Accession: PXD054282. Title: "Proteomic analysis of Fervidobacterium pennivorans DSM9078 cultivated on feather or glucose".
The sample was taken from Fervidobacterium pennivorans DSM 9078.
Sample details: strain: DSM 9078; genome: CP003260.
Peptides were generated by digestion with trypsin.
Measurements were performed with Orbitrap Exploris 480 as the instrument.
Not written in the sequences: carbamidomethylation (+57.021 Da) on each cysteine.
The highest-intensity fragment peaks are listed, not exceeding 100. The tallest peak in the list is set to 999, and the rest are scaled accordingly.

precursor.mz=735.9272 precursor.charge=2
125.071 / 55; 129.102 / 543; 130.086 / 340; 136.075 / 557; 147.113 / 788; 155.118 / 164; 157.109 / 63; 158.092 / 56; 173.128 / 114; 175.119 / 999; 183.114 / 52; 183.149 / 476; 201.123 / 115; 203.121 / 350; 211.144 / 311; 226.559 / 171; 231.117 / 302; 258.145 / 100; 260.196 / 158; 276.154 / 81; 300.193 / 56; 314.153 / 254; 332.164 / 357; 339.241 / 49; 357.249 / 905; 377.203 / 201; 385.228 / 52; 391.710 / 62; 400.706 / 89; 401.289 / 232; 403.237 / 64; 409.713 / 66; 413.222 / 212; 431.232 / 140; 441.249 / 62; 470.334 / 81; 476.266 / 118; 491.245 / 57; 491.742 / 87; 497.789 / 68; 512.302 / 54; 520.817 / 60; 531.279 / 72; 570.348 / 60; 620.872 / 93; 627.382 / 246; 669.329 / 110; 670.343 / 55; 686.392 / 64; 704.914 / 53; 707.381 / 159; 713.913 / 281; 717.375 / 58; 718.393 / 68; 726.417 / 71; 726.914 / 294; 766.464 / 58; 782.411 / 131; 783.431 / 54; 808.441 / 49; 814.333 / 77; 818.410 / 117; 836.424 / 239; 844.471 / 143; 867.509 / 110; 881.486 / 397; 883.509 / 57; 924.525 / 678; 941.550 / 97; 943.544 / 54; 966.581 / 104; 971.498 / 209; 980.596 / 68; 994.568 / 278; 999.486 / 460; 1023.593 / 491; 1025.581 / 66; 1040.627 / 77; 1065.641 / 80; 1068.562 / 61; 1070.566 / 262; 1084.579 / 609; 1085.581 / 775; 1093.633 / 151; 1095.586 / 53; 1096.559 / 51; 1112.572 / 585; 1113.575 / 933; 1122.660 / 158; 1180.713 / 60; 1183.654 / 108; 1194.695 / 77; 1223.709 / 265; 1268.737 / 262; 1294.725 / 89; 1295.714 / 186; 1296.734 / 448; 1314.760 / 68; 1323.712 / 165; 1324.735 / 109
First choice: VMTVVGTRPEIIR (99%)
PTMs: none
Formula: C64H115N19O18S
Error: +0.7 ppm
Intensity explained: 35%
Cleavages seen: 9 of 12
From protein: UDP-N-acetylglucosamine 2-epimerase (Ferpe_0106, H9U9S5)
Taxon: Fervidobacterium pennivorans
Order taken from the database: G6-R8, P9-E10
Annotated peaks: y1 = 175.119; y8-NH3 = 924.525; y9-NH3 = 1023.593; b12 = 1296.734; b3 = 332.164; a2 = 203.121; b2 = 231.117; precursor-H2O++ = 726.914; y11-NH3 = 1223.709; a12 = 1268.737; b10 = 1070.566; b3-H2O = 314.153; y5 = 627.382; y3 = 401.289; b4-H2O = 413.222; y10-NH3 = 1122.660; b8 = 844.471; b4 = 431.232; y7-NH3 = 867.509; b11 = 1183.654; internal-VGT = 258.145; y8 = 941.550; y11++ = 620.872; y9 = 1040.627; a4 = 403.237; y12++ = 686.392; y1-H2O = 157.109; y10++ = 570.348; y9++ = 520.817; y6-NH3 = 766.464; y1-NH3 = 158.092; internal-TVV = 300.193; y9-NH3++ = 512.302